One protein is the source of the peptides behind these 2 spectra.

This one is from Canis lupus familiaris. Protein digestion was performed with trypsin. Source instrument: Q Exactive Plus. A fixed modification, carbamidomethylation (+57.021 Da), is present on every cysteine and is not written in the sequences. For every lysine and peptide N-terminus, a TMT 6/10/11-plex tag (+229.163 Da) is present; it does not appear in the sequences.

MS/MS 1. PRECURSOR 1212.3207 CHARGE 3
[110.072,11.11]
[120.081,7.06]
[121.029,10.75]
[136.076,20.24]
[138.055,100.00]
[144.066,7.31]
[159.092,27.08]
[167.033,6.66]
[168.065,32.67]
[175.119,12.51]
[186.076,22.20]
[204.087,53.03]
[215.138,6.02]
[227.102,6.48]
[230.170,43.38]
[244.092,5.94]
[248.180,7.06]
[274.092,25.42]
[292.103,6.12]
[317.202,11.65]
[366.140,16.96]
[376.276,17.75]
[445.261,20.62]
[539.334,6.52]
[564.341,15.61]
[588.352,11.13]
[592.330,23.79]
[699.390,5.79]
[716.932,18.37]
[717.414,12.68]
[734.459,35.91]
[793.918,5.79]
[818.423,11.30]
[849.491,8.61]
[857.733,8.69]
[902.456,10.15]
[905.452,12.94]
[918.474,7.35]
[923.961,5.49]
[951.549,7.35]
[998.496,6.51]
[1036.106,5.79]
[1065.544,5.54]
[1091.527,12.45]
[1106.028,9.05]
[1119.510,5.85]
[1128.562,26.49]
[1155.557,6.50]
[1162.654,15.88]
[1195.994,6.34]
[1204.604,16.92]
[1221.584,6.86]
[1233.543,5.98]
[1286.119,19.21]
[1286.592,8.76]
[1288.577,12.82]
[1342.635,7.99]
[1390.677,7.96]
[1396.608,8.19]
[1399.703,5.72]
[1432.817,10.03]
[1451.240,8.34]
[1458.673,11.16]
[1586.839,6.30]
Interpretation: SQFPESWLWTIEILNEPEKN(deam)GISTK - 99%
Interpreted peaks:
- 120.081: F immonium
- 159.092: W immonium
- 230.170: cleaved tag
- 317.202: b1
- 376.276: y1
- 445.261: b2
- 564.341: a3
- 592.330: b3
- 699.390: int. PEKN(deam)
- 716.932: y9^2
- 734.459: y5
- 818.423: b5
- 849.491: y6
- 905.452: b6
- 951.549: y13^2
- 1091.527: b7
- 1204.604: b8
- 1390.677: b9
- 1432.817: y9
- 1451.240: b20^2
- 1586.839: b11-H2O

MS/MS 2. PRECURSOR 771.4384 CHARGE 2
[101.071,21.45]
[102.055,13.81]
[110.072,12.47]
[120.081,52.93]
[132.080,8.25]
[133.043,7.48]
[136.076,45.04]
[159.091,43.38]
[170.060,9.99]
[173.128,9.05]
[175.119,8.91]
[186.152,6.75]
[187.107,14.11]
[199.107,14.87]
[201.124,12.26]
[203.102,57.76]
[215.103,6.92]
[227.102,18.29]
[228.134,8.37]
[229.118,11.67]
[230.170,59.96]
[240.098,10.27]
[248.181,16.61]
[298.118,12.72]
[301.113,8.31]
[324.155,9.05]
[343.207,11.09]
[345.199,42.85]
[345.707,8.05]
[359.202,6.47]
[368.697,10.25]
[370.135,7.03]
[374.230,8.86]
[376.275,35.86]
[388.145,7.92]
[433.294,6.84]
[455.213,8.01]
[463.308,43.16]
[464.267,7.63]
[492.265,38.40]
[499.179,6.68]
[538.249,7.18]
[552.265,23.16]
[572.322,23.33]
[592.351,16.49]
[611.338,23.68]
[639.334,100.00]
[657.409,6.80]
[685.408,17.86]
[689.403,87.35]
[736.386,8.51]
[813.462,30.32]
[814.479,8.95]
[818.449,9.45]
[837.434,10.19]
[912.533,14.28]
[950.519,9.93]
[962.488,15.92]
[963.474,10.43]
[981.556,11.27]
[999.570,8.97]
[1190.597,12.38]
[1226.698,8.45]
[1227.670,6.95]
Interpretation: DLNLQVSINLPS - 99%
Interpreted peaks:
- 101.071: Q immonium
- 203.102: y2
- 230.170: cleaved tag
- 345.199: b1
- 572.322: b3
- 657.409: a4
- 685.408: b4
- 813.462: b5
- 912.533: b6
- 981.556: b7-H2O
- 999.570: b7
- 1226.698: b9

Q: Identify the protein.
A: Complement C3 (C3, A0A8C0NYP3).